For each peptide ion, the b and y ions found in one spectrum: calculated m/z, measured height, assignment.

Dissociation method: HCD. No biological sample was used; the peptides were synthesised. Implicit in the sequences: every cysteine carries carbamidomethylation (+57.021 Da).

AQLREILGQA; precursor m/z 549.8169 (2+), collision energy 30
m_z:200.103 | intensity:19 | label:b2
m_z:218.114 | intensity:12 | label:y2
m_z:275.135 | intensity:17 | label:y3
m_z:299.669 | intensity:2 | label:b5^2
m_z:313.187 | intensity:3 | label:b3
m_z:356.211 | intensity:13 | label:b6^2
m_z:388.219 | intensity:7 | label:y4
m_z:412.753 | intensity:8 | label:b7^2
m_z:441.264 | intensity:5 | label:b8^2
m_z:469.288 | intensity:5 | label:b4
m_z:505.293 | intensity:3 | label:b9^2
m_z:598.331 | intensity:13 | label:b5
m_z:711.415 | intensity:66 | label:b6
m_z:824.499 | intensity:100 | label:b7
m_z:881.520 | intensity:50 | label:b8
m_z:1009.579 | intensity:4 | label:b9

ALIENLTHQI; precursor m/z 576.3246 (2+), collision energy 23
m_z:132.102 | intensity:17 | label:y1
m_z:185.128 | intensity:65 | label:b2
m_z:260.160 | intensity:18 | label:y2
m_z:298.213 | intensity:26 | label:b3
m_z:397.219 | intensity:22 | label:y3
m_z:427.255 | intensity:11 | label:b4
m_z:484.264 | intensity:63 | label:y8^2
m_z:498.267 | intensity:46 | label:y4
m_z:510.777 | intensity:10 | label:b9^2
m_z:540.806 | intensity:8 | label:y9^2
m_z:541.298 | intensity:12 | label:b5
m_z:611.351 | intensity:17 | label:y5
m_z:654.382 | intensity:12 | label:b6
m_z:725.394 | intensity:58 | label:y6
m_z:755.430 | intensity:5 | label:b7
m_z:854.437 | intensity:100 | label:y7
m_z:892.489 | intensity:11 | label:b8
m_z:967.521 | intensity:84 | label:y8
m_z:1020.547 | intensity:15 | label:b9

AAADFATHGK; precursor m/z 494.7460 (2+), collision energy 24
m_z:143.081 | intensity:71 | label:b2
m_z:147.113 | intensity:2 | label:y1
m_z:204.134 | intensity:13 | label:y2
m_z:214.119 | intensity:21 | label:b3
m_z:329.146 | intensity:20 | label:b4
m_z:330.677 | intensity:9 | label:y6^2
m_z:341.193 | intensity:11 | label:y3
m_z:388.190 | intensity:12 | label:y7^2
m_z:423.709 | intensity:100 | label:y8^2
m_z:442.241 | intensity:16 | label:y4
m_z:459.227 | intensity:57 | label:y9^2
m_z:476.214 | intensity:7 | label:b5
m_z:513.278 | intensity:33 | label:y5
m_z:547.251 | intensity:3 | label:b6
m_z:648.299 | intensity:1 | label:b7
m_z:660.346 | intensity:44 | label:y6
m_z:775.373 | intensity:54 | label:y7
m_z:785.358 | intensity:5 | label:b8
m_z:842.379 | intensity:2 | label:b9
m_z:846.410 | intensity:80 | label:y8
m_z:917.448 | intensity:5 | label:y9

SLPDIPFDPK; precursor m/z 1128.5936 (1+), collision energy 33
m_z:147.113 | intensity:3 | label:y1
m_z:201.123 | intensity:7 | label:b2
m_z:244.166 | intensity:64 | label:y2
m_z:298.176 | intensity:25 | label:b3
m_z:359.193 | intensity:10 | label:y3
m_z:413.203 | intensity:13 | label:b4
m_z:506.261 | intensity:3 | label:y4
m_z:526.287 | intensity:16 | label:b5
m_z:603.314 | intensity:100 | label:y5
m_z:623.340 | intensity:2 | label:b6
m_z:716.398 | intensity:25 | label:y6
m_z:885.435 | intensity:6 | label:b8
m_z:928.477 | intensity:20 | label:y8

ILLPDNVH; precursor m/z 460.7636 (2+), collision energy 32
m_z:156.077 | intensity:38 | label:y1
m_z:227.175 | intensity:94 | label:b2
m_z:255.145 | intensity:11 | label:y2
m_z:291.138 | intensity:30 | label:y5^2
m_z:340.259 | intensity:3 | label:b3
m_z:347.680 | intensity:4 | label:y6^2
m_z:369.188 | intensity:13 | label:y3
m_z:484.215 | intensity:13 | label:y4
m_z:581.268 | intensity:100 | label:y5
m_z:694.352 | intensity:38 | label:y6
m_z:807.436 | intensity:6 | label:y7

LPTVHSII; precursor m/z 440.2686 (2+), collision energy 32
m_z:132.102 | intensity:93 | label:y1
m_z:211.144 | intensity:37 | label:b2
m_z:245.186 | intensity:21 | label:y2
m_z:274.663 | intensity:19 | label:b5^2
m_z:312.192 | intensity:11 | label:b3
m_z:318.179 | intensity:60 | label:b6^2
m_z:374.721 | intensity:21 | label:b7^2
m_z:383.727 | intensity:100 | label:y7^2
m_z:469.277 | intensity:57 | label:y4
m_z:568.345 | intensity:11 | label:y5
m_z:635.351 | intensity:77 | label:b6
m_z:669.393 | intensity:31 | label:y6
m_z:748.435 | intensity:29 | label:b7
m_z:766.446 | intensity:69 | label:y7